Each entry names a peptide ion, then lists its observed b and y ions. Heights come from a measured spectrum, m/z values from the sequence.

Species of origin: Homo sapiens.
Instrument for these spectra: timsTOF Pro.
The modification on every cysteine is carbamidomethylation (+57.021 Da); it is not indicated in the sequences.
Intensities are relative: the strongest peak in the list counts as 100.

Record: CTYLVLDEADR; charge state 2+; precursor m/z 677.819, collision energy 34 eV
m_z:361.1830, ab:19, label:y3
m_z:425.1489, ab:46, label:b3
m_z:490.2256, ab:27, label:y4
m_z:538.2330, ab:7, label:b4
m_z:605.2526, ab:31, label:y5
m_z:637.3014, ab:30, label:b5
m_z:718.3366, ab:100, label:y6
m_z:817.4050, ab:41, label:y7
m_z:930.4891, ab:17, label:y8
m_z:1093.5524, ab:18, label:y9
m_z:1194.6001, ab:12, label:y10

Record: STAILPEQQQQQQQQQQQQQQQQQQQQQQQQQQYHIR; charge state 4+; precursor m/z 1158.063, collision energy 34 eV
m_z:373.2082, ab:85, label:b4
m_z:425.2619, ab:71, label:y3
m_z:486.2922, ab:60, label:b5
m_z:486.7541, ab:89, label:y7++
m_z:588.3253, ab:48, label:y4
m_z:614.8127, ab:42, label:y9++
m_z:712.3876, ab:97, label:b7
m_z:742.8713, ab:99, label:y11++
m_z:844.4424, ab:94, label:y6
m_z:870.9299, ab:100, label:y13++
m_z:934.9592, ab:44, label:y14++
m_z:1191.0763, ab:96, label:y18++

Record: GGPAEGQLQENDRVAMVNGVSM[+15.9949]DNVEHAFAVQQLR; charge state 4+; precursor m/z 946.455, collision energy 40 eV
m_z:283.1401, ab:38, label:b4
m_z:288.2030, ab:45, label:y2
m_z:412.1827, ab:16, label:b5
m_z:416.2616, ab:49, label:y3
m_z:469.2041, ab:27, label:b6
m_z:544.3202, ab:7, label:y4
m_z:597.2627, ab:54, label:b7
m_z:599.8200, ab:40, label:y10++
m_z:643.3886, ab:28, label:y5
m_z:706.3757, ab:40, label:y12++
m_z:710.3468, ab:47, label:b8
m_z:714.4257, ab:57, label:y6
m_z:726.3473, ab:33, label:b14++
m_z:761.8658, ab:31, label:b15++
m_z:838.4053, ab:52, label:b9
m_z:861.4941, ab:67, label:y7
m_z:880.9229, ab:46, label:y15++
m_z:930.4571, ab:100, label:y16++
m_z:932.5312, ab:35, label:y8
m_z:967.4479, ab:25, label:b10
m_z:1069.5901, ab:27, label:y9
m_z:1131.0437, ab:31, label:y20++
m_z:1198.6327, ab:12, label:y10
m_z:1294.1470, ab:41, label:y23++
m_z:1297.7012, ab:12, label:y11